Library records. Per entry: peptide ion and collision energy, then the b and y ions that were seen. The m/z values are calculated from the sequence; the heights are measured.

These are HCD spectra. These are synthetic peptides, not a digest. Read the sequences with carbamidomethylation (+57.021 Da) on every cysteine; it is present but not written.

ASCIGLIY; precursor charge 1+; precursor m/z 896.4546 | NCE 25
295.165:5 "y2"
319.107:20 "b3"
408.249:1 "y3"
432.191:13 "b4"
465.271:3 "y4"
489.213:28 "b5"
578.355:6 "y5"
602.297:100 "b6"
715.381:50 "b7"
738.385:3 "y6"

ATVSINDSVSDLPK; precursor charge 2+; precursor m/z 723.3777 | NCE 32
147.113:10 "y1"
173.092:36 "b2"
244.166:71 "y2"
272.160:5 "b3"
357.250:25 "y3"
359.193:21 "b4"
472.277:11 "y4"
487.743:2 "y9^2+"
544.285:3 "y10^2+"
559.309:39 "y5"
637.335:3 "y12^2+"
658.377:10 "y6"
745.409:33 "y7"
860.436:35 "y8"
974.479:100 "y9"
1087.563:30 "y10"
1174.595:73 "y11"
1273.663:13 "y12"

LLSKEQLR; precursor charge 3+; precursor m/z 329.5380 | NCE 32
175.119:21 "y1"
288.203:11 "y2"
337.203:22 "y5^2+"
380.719:21 "y6^2+"
416.262:27 "y3"
545.304:100 "y4"
673.399:20 "y5"
760.431:40 "y6"

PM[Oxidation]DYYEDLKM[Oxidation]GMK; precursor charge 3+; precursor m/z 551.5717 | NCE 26
147.113:19 "y1"
245.095:19 "b2"
278.153:2 "y2"
305.656:8 "y5^2+"
335.175:2 "y3"
360.122:11 "b3"
362.198:100 "y6^2+"
419.712:15 "y7^2+"
482.210:12 "y4"
523.186:18 "b4"
565.765:3 "y9^2+"
610.305:21 "y5"
647.296:12 "y10^2+"
686.249:18 "b5"
688.281:7 "b11^2+"
704.810:42 "y11^2+"
723.389:6 "y6"
778.328:39 "y12^2+"
815.292:13 "b6"
838.416:11 "y7"
930.319:41 "b7"
967.459:4 "y8"
1043.403:6 "b8"

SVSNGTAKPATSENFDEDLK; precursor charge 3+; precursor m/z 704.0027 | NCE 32
147.113:25 "y1"
187.108:86 "b2"
260.197:48 "y2"
274.140:12 "b3"
375.224:8 "y3"
504.266:20 "y4"
619.293:26 "y5"
683.312:15 "y12^2+"
745.384:5 "b8"
747.360:17 "y13^2+"
766.362:26 "y6"
782.878:8 "y14^2+"
833.402:11 "y15^2+"
861.913:18 "y16^2+"
880.405:43 "y7"
918.934:18 "y17^2+"
962.450:94 "y18^2+"
1009.447:15 "y8"
1096.479:22 "y9"
1197.527:11 "y10"
1268.564:9 "y11"
1365.617:100 "y12"
1493.712:6 "y13"

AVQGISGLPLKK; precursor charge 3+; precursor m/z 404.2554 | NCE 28
147.113:20 "y1"
171.113:39 "b2"
243.176:24 "y4^2+"
275.208:26 "y2"
299.171:18 "b3"
299.718:2 "y5^2+"
328.229:2 "y6^2+"
356.193:5 "b4"
371.745:23 "y7^2+"
388.292:8 "y3"
428.287:3 "y8^2+"
456.797:19 "y9^2+"
469.277:2 "b5"
485.345:100 "y4"
520.827:14 "y10^2+"
556.309:3 "b6"
570.361:2 "y11^2+"
598.429:7 "y5"
613.330:7 "b7"
655.450:24 "y6"
742.482:62 "y7"
855.566:6 "y8"
912.588:11 "y9"

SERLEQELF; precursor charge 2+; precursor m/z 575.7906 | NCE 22
166.086:51 "y1"
217.082:2 "b2"
279.170:23 "y2"
372.188:5 "b6^2+"
373.183:3 "b3"
408.213:3 "y3"
436.709:62 "b7^2+"
486.267:3 "b4"
493.251:63 "b8^2+"
536.271:3 "y4"
615.310:10 "b5"
743.368:16 "b6"
872.411:100 "b7"
934.499:2 "y7"
985.495:62 "b8"

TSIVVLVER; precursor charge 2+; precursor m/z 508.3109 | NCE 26
175.119:3 "y1"
189.087:25 "b2"
302.171:29 "b3"
304.162:6 "y2"
308.195:1 "y5^2+"
357.729:2 "y6^2+"
401.239:24 "b4"
403.230:22 "y3"
414.271:10 "y7^2+"
500.308:7 "b5"
516.314:49 "y4"
613.392:2 "b6"
615.382:100 "y5"
714.451:96 "y6"
827.535:32 "y7"
914.567:5 "y8"

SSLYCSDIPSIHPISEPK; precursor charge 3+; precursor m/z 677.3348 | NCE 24
147.113:4 "y1"
175.071:9 "b2"
244.166:20 "y2"
288.155:34 "b3"
373.208:1 "y3"
404.222:3 "y7^2+"
451.219:15 "b4"
460.240:2 "y4"
504.280:2 "y9^2+"
552.806:54 "y10^2+"
609.348:26 "y11^2+"
611.249:8 "b5"
666.862:14 "y12^2+"
670.377:20 "y6"
710.378:63 "y13^2+"
790.393:100 "y14^2+"
807.436:9 "y7"
813.308:4 "b7"
871.925:63 "y15^2+"
926.392:3 "b8"
928.467:6 "y16^2+"
1007.552:2 "y9"
1104.605:45 "y10"
1217.689:2 "y11"
1419.748:2 "y13"

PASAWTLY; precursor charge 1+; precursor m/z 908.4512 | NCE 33
169.097:16 "b2"
182.081:7 "y1"
256.129:52 "b3"
295.165:15 "y2"
327.166:100 "b4"
513.246:50 "b5"
582.292:5 "y4"
614.293:50 "b6"
727.377:15 "b7"

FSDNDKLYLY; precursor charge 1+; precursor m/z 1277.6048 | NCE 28
235.108:2 "b2"
350.135:3 "b3"
464.178:7 "b4"
579.205:27 "b5"
699.408:12 "y5"
707.299:30 "b6"
814.435:5 "y6"
820.384:100 "b7"
928.477:4 "y7"
983.447:85 "b8"
1043.504:2 "y8"
1096.531:83 "b9"
1130.536:1 "y9"

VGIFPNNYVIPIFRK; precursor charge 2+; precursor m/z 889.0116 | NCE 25
270.181:29 "b3"
660.419:71 "y5"
680.890:100 "y11^2+"
754.425:57 "y12^2+"
1117.604:14 "b10"
1360.774:43 "y11"

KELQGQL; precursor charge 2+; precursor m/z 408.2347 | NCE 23
132.102:90 "y1"
260.160:25 "y2"
278.658:13 "b5^2+"
317.182:16 "y3"
342.687:12 "b6^2+"
371.229:37 "b3"
499.287:45 "b4"
556.309:27 "b5"
684.367:100 "b6"

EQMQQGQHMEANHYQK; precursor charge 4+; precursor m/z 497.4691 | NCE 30
147.113:51 "y1"
258.108:31 "b2"
275.171:24 "y2"
288.150:27 "y4^2+"
345.172:6 "y5^2+"
380.690:18 "y6^2+"
386.510:8 "y9^3+"
429.196:16 "y10^3+"
438.235:41 "y3"
445.212:6 "y7^2+"
448.203:63 "y11^3+"
490.890:12 "y12^3+"
510.732:35 "y8^2+"
517.214:16 "b13^3+"
533.576:14 "y13^3+"
575.294:16 "y4"
577.256:41 "y14^3+"
579.261:65 "y9^2+"
671.802:100 "y11^2+"
689.337:16 "y5"
735.831:37 "y12^2+"
760.374:24 "y6"
799.860:16 "y13^2+"
889.416:31 "y7"
1020.457:20 "y8"